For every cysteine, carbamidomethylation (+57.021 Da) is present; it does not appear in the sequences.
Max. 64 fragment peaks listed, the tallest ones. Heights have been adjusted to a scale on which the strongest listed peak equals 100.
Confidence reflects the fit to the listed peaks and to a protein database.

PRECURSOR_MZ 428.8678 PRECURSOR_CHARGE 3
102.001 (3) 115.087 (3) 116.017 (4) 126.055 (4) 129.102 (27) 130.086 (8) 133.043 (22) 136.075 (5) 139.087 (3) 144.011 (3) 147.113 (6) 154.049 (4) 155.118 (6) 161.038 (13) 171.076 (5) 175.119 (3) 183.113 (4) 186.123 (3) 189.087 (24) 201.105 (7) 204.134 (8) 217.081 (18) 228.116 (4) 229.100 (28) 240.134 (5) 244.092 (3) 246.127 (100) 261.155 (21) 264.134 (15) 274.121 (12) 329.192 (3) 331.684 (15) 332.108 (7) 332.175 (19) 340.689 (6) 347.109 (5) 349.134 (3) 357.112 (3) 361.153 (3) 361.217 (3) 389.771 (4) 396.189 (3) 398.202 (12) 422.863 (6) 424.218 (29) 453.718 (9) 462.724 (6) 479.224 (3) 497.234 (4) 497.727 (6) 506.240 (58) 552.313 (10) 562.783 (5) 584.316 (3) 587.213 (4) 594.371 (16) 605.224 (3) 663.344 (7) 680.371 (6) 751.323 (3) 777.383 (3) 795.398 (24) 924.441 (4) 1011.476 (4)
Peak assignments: 147.113: y1, 204.134: y2, 261.155: y3, 424.218: y4, 552.313: y5, 680.371: y6, 340.689: y6^2, 795.398: y7, 398.202: y7^2, 924.441: y8, 462.724: y8^2, 1011.476: y9, 506.240: y9^2, 562.783: y10^2, 274.121: b2, 361.153: b3, 605.224: b5, 129.102: y1-H2O, 130.086: y1-NH3, 186.123: y2-H2O, 663.344: y6-NH3, 332.175: y6-NH3^2, 777.383: y7-H2O, 453.718: y8-H2O^2, 497.234: y9-H2O^2, 497.727: y9-NH3^2, 587.213: b5-H2O, 133.043: a1, 246.127: a2, 422.863: parent-H2O^3, 189.087: SE-CO internal, 217.081: SE internal, 244.092: DQ internal, 332.108: SED internal, 136.075: imm(Y)
Suggested sequence: CISEDQKYGGK (secure)
Mass error: -0.0 ppm
From protein: Cell growth-regulating nucleolar protein (LYAR, Q9NX58)
Protein's organism: Homo sapiens

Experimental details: Sample from Homo sapiens. Sample details: strain: HEK293T; material: cells. Protease used: trypsin. For these spectra the fragmentation method was HCD.